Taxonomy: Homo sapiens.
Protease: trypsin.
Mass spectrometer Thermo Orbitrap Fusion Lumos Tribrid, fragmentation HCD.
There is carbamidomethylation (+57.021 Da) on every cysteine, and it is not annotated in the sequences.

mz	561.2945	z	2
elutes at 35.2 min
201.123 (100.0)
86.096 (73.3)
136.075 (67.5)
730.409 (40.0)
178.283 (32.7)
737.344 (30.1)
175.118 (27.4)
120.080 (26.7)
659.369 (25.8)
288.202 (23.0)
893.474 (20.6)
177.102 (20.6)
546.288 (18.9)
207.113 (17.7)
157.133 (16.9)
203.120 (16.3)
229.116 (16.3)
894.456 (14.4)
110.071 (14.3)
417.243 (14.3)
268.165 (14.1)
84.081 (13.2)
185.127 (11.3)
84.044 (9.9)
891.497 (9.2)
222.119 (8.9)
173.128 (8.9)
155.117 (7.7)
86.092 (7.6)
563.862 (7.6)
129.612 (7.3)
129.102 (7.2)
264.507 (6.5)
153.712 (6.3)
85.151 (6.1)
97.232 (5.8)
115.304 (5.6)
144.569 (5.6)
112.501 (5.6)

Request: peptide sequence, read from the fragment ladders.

Taking the precursor at m/z 561.2945 with its charge of 2+, we get a neutral mass of 1120.574 Da.

y series read C-terminus first; origin at water plus a proton (19.018):
y1 175.118: +156.100 = R
y2 288.202: +113.084 = L/I
y3 417.243: +129.041 = E
y4 546.288: +129.045 = E
y5 659.369: +113.081 = L/I
y6 730.409: +71.040 = A
y7 893.474: +163.065 = Y
Remaining mass between the last y ion and MH+: 228.11 = tentatively D + L/I, or E + V, or M + P, order unknown

Combined: <228.11>YALEELR. These steps give only the mass of each gap. Each L may be isoleucine.

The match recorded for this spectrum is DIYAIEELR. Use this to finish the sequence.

228.11 = DI (calculated 228.111)
Peptide mass: 1120.576 Da (calculated).

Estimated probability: 99%
Peak identities: {"84.044": "imm E-H2O", "86.096": "imm L/I", "136.075": "imm Y", "157.133": "int(AI-CO)", "175.118": "y1", "185.127": "int(AI)", "201.123": "a2", "229.116": "b2", "288.202": "y2", "417.243": "y3", "546.288": "y4", "659.369": "y5", "730.409": "y6", "893.474": "y7"}